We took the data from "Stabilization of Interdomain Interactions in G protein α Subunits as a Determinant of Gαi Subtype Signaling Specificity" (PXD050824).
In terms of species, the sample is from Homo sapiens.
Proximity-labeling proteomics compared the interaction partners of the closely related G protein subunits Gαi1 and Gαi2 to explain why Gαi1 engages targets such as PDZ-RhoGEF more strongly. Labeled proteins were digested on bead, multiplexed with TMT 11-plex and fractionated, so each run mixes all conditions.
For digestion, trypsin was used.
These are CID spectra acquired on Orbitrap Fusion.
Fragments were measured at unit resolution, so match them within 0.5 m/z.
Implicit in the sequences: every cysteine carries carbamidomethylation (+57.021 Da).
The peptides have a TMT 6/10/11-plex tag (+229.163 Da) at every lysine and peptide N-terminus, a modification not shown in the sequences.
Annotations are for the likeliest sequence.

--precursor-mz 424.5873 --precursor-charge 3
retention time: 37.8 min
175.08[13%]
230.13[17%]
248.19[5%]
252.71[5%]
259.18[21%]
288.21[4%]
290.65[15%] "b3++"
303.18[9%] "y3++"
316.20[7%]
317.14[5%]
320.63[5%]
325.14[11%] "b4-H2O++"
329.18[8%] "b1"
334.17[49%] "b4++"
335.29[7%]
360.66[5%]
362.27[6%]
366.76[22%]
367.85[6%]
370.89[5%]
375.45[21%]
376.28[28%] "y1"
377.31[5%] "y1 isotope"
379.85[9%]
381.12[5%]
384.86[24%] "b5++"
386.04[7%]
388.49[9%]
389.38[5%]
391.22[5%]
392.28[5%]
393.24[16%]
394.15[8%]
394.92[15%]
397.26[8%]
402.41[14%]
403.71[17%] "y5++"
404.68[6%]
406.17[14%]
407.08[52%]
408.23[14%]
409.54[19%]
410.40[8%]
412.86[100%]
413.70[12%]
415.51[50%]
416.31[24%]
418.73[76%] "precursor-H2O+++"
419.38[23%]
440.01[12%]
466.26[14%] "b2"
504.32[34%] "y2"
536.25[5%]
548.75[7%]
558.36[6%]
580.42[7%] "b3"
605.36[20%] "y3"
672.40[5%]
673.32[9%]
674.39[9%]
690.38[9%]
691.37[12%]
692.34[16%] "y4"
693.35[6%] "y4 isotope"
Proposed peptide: VHNSTQK [firm]
PTMs: only the fixed ones | Formula: C49[13C]8H96N14[15N]2O16 | Bond coverage: 6 of 6 | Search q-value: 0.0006 | Protein: Ubiquitin-conjugating enzyme E2 T (UBE2T, Q9NPD8) | Location: 174-180 | Organism: Homo sapiens